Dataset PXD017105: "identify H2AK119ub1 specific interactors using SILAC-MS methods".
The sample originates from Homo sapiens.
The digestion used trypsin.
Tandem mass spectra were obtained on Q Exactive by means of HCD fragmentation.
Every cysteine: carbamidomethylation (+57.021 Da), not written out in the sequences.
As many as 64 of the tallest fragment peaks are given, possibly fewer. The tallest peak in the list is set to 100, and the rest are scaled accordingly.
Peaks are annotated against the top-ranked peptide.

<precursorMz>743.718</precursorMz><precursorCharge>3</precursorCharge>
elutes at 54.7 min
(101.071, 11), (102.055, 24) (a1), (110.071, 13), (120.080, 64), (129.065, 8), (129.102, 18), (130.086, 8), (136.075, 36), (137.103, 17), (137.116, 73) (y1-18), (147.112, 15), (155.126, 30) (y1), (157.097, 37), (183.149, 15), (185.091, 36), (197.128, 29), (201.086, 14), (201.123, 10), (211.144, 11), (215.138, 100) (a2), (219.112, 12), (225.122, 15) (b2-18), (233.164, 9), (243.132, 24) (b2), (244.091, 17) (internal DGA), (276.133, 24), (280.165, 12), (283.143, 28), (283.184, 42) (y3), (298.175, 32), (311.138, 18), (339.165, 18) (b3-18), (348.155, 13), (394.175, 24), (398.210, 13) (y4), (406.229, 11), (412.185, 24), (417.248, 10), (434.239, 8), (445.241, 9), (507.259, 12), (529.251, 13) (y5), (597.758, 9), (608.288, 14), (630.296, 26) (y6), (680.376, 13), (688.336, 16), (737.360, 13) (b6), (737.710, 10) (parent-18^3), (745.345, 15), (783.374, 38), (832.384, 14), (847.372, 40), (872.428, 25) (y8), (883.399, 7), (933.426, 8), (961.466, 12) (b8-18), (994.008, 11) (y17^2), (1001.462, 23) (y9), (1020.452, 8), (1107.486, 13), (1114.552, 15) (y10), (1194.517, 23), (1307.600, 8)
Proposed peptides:
* ELNEDK(+8.01)LEK(+8.01)LEELTMDGAK(+8.01) (99%)
Modifications: a heavy SILAC label on K6, a heavy SILAC label on K9 and a heavy SILAC label on K19
Formula: C75[13C]18H157N17[15N]6O36S
Explained intensity: 38%
Bond coverage: 10 of 18
Protein match: Nucleolar protein 56 (NOP56, O00567)
Location: 222-240
Neutral mass: 2228.132 Da
Stretches of unproven order: E1-L2, N3-K6, L7-K9, E12-L13, G17-A18